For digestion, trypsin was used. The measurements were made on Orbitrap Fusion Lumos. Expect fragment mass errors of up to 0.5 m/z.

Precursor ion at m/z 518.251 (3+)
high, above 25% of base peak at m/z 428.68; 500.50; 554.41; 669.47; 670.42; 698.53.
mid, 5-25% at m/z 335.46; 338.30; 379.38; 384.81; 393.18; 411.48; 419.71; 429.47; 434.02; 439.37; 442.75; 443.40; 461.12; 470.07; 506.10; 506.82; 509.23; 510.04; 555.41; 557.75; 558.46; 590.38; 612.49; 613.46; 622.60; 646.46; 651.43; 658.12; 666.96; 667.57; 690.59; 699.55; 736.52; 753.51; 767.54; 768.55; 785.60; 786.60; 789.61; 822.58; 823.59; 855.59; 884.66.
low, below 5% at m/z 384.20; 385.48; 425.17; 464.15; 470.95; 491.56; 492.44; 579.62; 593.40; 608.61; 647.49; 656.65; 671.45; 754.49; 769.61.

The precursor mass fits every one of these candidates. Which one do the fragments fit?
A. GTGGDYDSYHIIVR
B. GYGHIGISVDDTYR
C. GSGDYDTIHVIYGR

The peptide is GYGHIGISVDDTYR (B). Matching the b and y ions to the spectrum gives 3 for A, 18 for B and 2 for C.

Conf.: secure, 99%
Peak labels:
338.30,y2
439.37,y3
554.41,y4
669.47,y5
335.46,y5^2
768.55,y6
855.59,y7
428.68,y7^2
666.96,y12^2
698.53,b7
785.60,b8
884.66,b9
442.75,b9^2
500.50,b10^2
608.61,b12^2
651.43,y5-H2O
767.54,b8-H2O
434.02,b9-H2O^2
555.41,y4 iso1
670.42,y5 iso1
699.55,b7 iso1
769.61,y6 iso1
786.60,b8 iso1